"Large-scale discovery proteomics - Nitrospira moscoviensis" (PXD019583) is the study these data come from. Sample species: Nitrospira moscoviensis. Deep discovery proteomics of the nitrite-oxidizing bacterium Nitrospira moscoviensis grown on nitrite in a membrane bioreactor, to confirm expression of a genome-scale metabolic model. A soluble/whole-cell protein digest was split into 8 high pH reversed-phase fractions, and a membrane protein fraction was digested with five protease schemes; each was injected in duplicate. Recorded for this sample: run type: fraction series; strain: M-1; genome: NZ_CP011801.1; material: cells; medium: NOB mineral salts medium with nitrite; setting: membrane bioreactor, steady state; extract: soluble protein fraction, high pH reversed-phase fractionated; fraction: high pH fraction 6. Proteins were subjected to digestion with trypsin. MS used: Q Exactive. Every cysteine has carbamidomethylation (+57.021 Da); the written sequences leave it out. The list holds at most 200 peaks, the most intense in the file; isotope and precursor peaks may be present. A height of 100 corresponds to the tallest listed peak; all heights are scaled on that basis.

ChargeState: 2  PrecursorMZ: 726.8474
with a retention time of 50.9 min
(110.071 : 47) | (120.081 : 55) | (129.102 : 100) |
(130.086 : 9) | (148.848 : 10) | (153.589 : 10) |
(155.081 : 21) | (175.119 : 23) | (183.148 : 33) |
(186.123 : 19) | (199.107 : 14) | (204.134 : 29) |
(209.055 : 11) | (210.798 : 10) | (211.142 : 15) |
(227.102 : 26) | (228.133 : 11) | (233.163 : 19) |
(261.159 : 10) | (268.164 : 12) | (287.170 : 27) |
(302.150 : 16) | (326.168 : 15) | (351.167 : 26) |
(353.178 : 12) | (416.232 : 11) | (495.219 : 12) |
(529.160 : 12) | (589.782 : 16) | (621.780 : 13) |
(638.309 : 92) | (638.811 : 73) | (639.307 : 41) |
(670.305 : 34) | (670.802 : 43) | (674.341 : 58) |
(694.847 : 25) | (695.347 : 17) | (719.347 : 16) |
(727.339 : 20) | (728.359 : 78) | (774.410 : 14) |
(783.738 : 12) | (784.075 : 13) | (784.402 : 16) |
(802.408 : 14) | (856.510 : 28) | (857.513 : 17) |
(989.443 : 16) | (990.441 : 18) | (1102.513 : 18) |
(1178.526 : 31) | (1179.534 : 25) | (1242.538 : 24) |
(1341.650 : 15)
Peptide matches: {"LPGFGDRPFDM(ox)GK": "fairly confident, 90%"}
Mods: oxidation on M11
Theoretical neutral mass: 1451.6867 Da
Precursor mass error: -4.5 ppm
Explained intensity: 52%
Taxon: Nitrospira moscoviensis
Measured neutral mass: 1451.680 Da
Residues the ladder does not order: F4-D10, G12-K13
Peak labels: 120.081 immonium F, 129.102 y1-H2O, 130.086 y1-NH3, 183.148 a2, 186.123 y2-H2O, 204.134 y2, 211.142 b2, 268.164 b3, 287.170 y3-CH4SO, 302.150 int. PGF, 351.167 y3, 589.782 y11-CH4SO++, 621.780 y11++, 638.309 y12-CH4SO++, 638.811 y12-CH4SO++ isotope, 639.307 y12-CH4SO++ 2nd isotope, 670.305 y12++, 670.802 y12++ isotope, 694.847 parent-CH4SO++, 695.347 parent-CH4SO++ isotope, 1102.513 b10, 1242.538 y11